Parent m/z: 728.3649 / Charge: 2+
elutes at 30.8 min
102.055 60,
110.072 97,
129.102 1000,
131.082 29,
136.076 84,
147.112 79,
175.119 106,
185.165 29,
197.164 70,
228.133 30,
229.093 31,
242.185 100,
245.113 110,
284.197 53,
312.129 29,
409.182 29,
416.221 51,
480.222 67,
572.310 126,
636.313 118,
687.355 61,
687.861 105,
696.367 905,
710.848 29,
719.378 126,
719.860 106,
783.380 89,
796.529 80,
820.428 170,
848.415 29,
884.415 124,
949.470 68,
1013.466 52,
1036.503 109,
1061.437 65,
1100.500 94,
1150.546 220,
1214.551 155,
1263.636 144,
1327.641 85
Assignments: {"y1": 175.119, "y3": 409.182, "y4": 480.222, "y6": 636.313, "y7": 783.380, "y8": 884.415, "y9": 1013.466, "y10": 1100.500, "y11": 1214.551, "y12": 1327.641, "b2": 242.185, "b5": 572.310, "b7": 820.428, "y4-CH4SO": 416.221, "y7-CH4SO": 719.378, "y9-CH4SO": 949.470, "y10-CH4SO": 1036.503, "y11-CH4SO": 1150.546, "y12-CH4SO": 1263.636, "parent-CH4SO++": 696.367, "parent-NH3++": 719.860, "GVA internal": 228.133, "immonium E": 102.055}
Peptide: KLNSETFGVASM[Oxidation]R (0.99)
Formula: C61H102N18O21S; Calculated mass: 1454.7188 Da; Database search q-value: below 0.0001; Protein: Uncharacterized protein (100121988, A0A7M7ISY5); Position in protein: 451-463; Protein's organism: Nasonia vitripennis; Observed mass: 1454.715 Da

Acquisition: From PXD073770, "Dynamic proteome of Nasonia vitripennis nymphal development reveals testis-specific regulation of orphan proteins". This sample is of Nasonia vitripennis origin. Proteolysis was carried out with trypsin. Analysis was carried out on Q Exactive HF.